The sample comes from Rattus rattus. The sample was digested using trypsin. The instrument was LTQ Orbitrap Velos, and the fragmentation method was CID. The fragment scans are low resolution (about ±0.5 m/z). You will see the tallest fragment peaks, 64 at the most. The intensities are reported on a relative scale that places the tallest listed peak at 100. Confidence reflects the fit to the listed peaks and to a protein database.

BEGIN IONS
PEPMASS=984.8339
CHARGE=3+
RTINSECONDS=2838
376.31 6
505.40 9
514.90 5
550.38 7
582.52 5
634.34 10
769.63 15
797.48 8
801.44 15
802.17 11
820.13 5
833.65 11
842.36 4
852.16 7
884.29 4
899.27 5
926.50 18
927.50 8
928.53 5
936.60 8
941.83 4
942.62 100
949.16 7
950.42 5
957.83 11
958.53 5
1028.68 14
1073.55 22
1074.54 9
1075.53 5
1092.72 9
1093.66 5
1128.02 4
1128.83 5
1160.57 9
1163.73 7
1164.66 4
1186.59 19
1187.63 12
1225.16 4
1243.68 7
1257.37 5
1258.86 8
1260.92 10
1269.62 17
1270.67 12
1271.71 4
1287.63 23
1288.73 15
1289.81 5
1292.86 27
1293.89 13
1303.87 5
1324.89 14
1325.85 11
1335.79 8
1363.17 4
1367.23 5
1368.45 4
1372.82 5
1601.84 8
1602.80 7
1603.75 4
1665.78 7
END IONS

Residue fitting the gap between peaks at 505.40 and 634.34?
Delta = 128.94; match: glutamate (E) (residue mass 129.04).

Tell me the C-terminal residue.
Arginine, i.e. R.

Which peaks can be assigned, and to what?
m/z 1092.72: y7
m/z 1163.73: y8
m/z 582.52: y8²⁺
m/z 1292.86: y9
m/z 1665.78: y12
m/z 833.65: y12²⁺
m/z 884.29: y13²⁺
m/z 1160.57: y17²⁺
m/z 376.31: b1
m/z 505.40: b2
m/z 634.34: b3
m/z 797.48: b4
m/z 926.50: b5
m/z 1073.55: b6
m/z 1186.59: b7
m/z 1287.63: b8
m/z 1269.62: b8-H2O
m/z 927.50: b5 M+1
m/z 1074.54: b6 M+1
m/z 1093.66: y7 M+1
m/z 1164.66: y8 M+1
m/z 1187.63: b7 M+1
m/z 1270.67: b8-H2O M+1
m/z 1288.73: b8 M+1
m/z 1293.89: y9 M+1

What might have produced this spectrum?
[iTRAQ8plex]-AEEYEFLTPM[Oxidation]EEAPK[iTRAQ8plex]GM[Oxidation]LAR (prob. 99%)

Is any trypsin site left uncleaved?
Cleavage did not occur after K15; the total is 1.

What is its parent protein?
Rho GDP-dissociation inhibitor 1 (Arhgdia, Q5XI73, Rattus norvegicus), residues 153 to 172.

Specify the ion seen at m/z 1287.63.
m/z: 1287.63 | Ion: b8 | Description: the first 8 residues (AEEYEFLT), charge 1+